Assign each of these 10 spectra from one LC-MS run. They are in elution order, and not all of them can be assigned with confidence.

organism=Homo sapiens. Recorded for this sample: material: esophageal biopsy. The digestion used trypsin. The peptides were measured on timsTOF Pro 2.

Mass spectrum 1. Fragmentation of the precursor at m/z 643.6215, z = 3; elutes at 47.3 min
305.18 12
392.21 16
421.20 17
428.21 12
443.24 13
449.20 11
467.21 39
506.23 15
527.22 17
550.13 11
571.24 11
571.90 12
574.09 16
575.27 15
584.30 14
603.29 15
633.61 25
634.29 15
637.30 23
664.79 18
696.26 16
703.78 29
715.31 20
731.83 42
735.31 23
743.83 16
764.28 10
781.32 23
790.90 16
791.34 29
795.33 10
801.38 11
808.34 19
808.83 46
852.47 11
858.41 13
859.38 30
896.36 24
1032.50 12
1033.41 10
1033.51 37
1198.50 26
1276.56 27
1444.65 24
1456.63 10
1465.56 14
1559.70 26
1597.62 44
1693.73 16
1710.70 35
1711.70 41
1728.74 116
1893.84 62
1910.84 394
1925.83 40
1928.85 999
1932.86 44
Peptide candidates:
1. SLLEGQEDHYNNLSASK, carrying an aluminium ion in place of three protons (+23.958 Da) at an undetermined site | 90%
Precursor neutral mass: 1927.843 Da
Explained peaks: 305.18: y3, 392.21: y4, 449.20: b4-H2O, 467.21: b4, 506.23: b5-H2O, 634.29: b6-H2O, 703.78: b12-H2O 2+, 731.83: y13 2+, 781.32: b7, 808.34: y14 2+, 896.36: b8, 1033.41: b9, 1033.51: y9, 1444.65: y13-H2O, 1597.62: y14-H2O, 1710.70: y15-H2O, 1711.70: y15-NH3, 1728.74: y15, 1928.85: precursor

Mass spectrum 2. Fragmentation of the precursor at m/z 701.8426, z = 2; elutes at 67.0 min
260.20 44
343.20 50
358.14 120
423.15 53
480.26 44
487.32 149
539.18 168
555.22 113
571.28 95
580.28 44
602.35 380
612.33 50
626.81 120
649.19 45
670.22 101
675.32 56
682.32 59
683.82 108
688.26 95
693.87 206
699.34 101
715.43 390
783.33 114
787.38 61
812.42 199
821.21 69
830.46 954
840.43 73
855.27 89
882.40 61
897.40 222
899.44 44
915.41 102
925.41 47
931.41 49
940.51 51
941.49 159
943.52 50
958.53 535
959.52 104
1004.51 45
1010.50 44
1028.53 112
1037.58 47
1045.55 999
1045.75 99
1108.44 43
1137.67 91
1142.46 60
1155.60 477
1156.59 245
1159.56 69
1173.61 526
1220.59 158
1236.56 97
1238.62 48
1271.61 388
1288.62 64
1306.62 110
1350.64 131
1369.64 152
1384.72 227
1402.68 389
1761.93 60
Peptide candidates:
1. NN(+0.98)QSQDLDNLIK | 55%
2. N(+0.98)NQSQDLDNLIK | 40%
Precursor neutral mass: 1401.671 Da
Explained peaks (best match): 260.20: y2, 358.14: b3, 487.32: y4, 555.22: b5-H2O, 602.35: y5, 688.26: b6, 715.43: y6, 783.33: b7-H2O, 830.46: y7, 940.51: y8-H2O, 941.49: y8-NH3, 958.53: y8, 1028.53: y9-NH3, 1045.55: y9, 1155.60: y10-H2O, 1156.59: y10-NH3, 1173.61: y10, 1271.61: y11-NH3, 1288.62: y11, 1402.68: precursor

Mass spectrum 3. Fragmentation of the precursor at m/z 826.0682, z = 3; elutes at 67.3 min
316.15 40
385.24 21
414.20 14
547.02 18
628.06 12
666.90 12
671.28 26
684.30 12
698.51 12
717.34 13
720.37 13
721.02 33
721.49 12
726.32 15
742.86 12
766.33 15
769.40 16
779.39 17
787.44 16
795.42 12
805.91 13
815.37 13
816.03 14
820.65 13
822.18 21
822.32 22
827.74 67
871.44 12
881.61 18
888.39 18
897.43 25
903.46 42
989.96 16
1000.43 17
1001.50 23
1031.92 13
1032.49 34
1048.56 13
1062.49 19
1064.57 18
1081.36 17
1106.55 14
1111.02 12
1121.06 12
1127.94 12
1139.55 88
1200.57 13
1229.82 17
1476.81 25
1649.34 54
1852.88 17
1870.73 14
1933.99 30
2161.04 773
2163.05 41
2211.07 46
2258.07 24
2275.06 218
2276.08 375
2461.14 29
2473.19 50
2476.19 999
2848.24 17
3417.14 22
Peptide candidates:
1. SLDPEEEAEHPIKISYAQYEK | 50%
Precursor neutral mass: 2475.183 Da
Explained peaks: 316.15: b3, 671.28: b6, 721.02: y18 3+, 903.46: y15 2+, 1001.50: y8, 1032.49: y17 2+, 1476.81: y12, 2161.04: y18, 2258.07: y19-H2O, 2276.08: y19, 2476.19: precursor

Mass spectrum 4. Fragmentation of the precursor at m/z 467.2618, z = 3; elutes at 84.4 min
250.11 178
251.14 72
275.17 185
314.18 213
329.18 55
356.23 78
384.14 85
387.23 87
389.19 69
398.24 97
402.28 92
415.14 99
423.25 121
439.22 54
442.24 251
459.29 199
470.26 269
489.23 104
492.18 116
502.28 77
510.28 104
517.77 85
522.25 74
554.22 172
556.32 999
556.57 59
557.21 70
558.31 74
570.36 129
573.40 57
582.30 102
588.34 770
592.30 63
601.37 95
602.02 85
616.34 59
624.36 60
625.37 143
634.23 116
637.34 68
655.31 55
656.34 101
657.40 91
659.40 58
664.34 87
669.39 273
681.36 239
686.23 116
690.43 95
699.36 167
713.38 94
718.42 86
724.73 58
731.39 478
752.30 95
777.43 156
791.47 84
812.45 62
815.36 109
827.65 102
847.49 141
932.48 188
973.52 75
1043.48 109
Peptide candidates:
1. NKLAELE(+14.02)EALQK | 90%
Calculated mass: 1398.7718 Da
Intensity explained: 36%
Cleavages seen: 7 of 11
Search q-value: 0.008
Precursor neutral mass: 1398.764 Da
Order taken from the database: N1-L3, A9-L10, Q11-K12
Explained peaks: 275.17: y2, 356.23: b3, 459.29: y4, 556.32: b5, 588.34: y5, 669.39: b6, 713.38: y6-H2O, 731.39: y6, 812.45: b7, 973.52: y8

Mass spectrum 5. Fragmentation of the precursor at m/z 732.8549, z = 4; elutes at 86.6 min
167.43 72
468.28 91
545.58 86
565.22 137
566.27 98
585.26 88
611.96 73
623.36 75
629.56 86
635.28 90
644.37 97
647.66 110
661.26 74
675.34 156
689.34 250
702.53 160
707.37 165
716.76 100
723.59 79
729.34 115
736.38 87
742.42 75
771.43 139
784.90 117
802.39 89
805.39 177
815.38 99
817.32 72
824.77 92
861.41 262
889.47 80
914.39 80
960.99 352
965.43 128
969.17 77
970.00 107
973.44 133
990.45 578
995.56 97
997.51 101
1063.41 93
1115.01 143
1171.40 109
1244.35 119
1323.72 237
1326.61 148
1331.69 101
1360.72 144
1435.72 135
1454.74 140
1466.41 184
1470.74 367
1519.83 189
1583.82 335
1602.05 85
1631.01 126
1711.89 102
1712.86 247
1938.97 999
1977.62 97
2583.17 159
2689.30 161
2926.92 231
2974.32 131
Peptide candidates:
1. KLNFN(+0.98)GEGEPEELM(+15.99)VDNWRPAQPLK | 65%
2. KLN(+0.98)FNGEGEPEELM(+15.99)VDNWRPAQPLK | 15%
Precursor neutral mass: 2927.390 Da
Explained peaks (best match): 468.28: y4-NH3, 675.34: b6, 815.38: b21 3+, 861.41: b8, 960.99: y16-H2O 2+, 970.00: y16 2+, 973.44: b9-NH3, 990.45: b9, 995.56: y8, 1323.72: y11, 1326.61: b23-NH3 2+, 1470.74: y12, 1519.83: y13-CH4SO, 1583.82: y13, 1712.86: y14, 1938.97: y16

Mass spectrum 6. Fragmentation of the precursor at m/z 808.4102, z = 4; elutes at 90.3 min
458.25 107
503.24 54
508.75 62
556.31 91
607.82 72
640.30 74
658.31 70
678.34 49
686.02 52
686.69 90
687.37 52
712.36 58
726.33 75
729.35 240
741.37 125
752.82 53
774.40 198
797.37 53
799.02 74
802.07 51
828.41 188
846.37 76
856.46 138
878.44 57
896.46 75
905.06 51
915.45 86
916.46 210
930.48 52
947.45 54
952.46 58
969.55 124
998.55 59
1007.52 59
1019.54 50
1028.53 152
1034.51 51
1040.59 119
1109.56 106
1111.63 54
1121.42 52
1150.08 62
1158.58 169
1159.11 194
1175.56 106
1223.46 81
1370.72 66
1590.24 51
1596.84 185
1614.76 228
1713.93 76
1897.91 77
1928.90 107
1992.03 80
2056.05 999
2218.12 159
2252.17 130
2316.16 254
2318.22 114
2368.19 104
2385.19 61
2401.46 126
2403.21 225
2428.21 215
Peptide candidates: none found
Precursor neutral mass: 3229.612 Da

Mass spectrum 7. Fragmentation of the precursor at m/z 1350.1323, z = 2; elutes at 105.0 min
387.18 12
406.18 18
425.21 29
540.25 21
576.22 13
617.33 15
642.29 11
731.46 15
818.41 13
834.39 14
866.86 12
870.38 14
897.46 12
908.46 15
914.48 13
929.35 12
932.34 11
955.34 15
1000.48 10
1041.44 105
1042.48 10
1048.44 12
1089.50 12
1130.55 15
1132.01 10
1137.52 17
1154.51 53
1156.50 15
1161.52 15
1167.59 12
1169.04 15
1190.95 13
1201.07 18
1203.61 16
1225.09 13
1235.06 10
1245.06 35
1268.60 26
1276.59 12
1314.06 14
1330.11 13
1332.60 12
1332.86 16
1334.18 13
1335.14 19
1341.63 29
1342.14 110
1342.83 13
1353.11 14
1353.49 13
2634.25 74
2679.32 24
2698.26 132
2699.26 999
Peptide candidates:
1. VISAM(+15.99)VNSLDDN(+0.98)GVLIGNWSGDYSR | 50%
2. VISAM(+15.99)VNSLDDNGVLIGNWSGDYSR selected as M+1 | 10%
Precursor neutral mass: 2698.250 Da
Explained peaks (best match): 425.21: y3, 540.25: y4, 617.33: b6, 818.41: b8, 870.38: y7, 914.48: b9-NH3, 1041.44: y9, 1154.51: y10, 1156.50: y21-NH3 2+, 1235.06: y23-H2O 2+, 1276.59: b12, 1341.63: precursor-NH3 2+, 2699.26: precursor

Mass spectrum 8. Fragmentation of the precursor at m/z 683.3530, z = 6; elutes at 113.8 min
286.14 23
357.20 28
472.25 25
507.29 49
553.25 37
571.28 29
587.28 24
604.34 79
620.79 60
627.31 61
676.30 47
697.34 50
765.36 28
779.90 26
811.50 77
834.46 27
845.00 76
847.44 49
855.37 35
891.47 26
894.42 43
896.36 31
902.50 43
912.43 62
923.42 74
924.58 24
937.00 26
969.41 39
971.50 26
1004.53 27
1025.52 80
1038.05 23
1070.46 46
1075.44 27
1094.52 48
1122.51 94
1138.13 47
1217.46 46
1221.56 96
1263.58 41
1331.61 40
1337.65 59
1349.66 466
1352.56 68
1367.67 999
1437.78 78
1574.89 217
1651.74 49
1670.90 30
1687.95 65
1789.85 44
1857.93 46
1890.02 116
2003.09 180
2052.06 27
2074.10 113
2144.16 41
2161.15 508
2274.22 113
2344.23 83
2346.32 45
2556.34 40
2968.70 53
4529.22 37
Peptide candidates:
1. VADALTNAVAHVDDM(+15.99)PNALSALSDLHAHKLR(+14.02)VDPVNFK | 15%
2. VADALTNAVAHVDDM(+15.99)PNALSALSDLHAHKLRVD(+14.02)PVNFK | 15%
3. VADALTNAVAHVDDM(+15.99)PNALSALSDLHAHK(+14.02)LRVDPVNFK | 10%
Precursor neutral mass: 4094.074 Da
Explained peaks (best match): 286.14: b3, 507.29: y4, 604.34: y5, 937.00: y16-NH3 2+, 1094.52: b22-H2O 2+, 1574.89: y13, 1687.95: y14, 1890.02: y16, 2003.09: y17, 2144.16: y19-NH3, 2161.15: y19, 2274.22: y20, 2556.34: y23

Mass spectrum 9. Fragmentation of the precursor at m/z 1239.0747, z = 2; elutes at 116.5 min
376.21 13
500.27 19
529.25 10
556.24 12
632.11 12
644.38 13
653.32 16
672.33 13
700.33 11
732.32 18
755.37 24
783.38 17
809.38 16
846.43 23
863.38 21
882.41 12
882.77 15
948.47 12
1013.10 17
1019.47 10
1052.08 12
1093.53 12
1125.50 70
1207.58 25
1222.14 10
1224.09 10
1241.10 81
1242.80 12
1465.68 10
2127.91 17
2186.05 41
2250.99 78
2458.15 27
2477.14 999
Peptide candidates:
1. AGVPM(+15.99)EVM(+31.99)GLMLGEFVDDYTVR | 25%
2. AGVPM(+15.99)EVMGLM(+31.99)LGEFVDDYTVR | 10%
Precursor neutral mass: 2476.135 Da
Explained peaks (best match): 653.32: y5, 700.33: b7, 863.38: b8, 1125.50: y19 2+, 2477.14: precursor

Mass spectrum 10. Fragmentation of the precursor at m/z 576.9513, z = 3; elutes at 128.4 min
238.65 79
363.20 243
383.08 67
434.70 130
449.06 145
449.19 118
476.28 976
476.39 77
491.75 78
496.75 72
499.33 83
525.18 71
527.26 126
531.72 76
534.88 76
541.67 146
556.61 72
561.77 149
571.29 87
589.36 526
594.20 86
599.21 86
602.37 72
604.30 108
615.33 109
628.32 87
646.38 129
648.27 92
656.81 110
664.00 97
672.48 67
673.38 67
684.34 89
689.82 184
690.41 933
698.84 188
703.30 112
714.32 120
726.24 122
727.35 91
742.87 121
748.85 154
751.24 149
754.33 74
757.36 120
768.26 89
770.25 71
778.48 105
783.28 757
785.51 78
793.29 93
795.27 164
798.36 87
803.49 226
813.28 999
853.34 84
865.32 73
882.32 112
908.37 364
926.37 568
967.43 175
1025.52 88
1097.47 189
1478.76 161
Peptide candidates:
1. GLGTDEESILTLLTSR and an aluminium ion in place of three protons (+23.958 Da), position not fixed by the fragments | 40%
Precursor neutral mass: 1727.832 Da
Explained peaks: 238.65: y4 2+, 363.20: y3, 476.28: y4, 571.29: precursor-NH3 3+, 589.36: y5, 673.38: y6-NH3, 690.41: y6, 726.24: b7, 742.87: y13-NH3 2+, 795.27: b8-H2O, 803.49: y7, 813.28: b8, 908.37: b9-H2O, 926.37: b9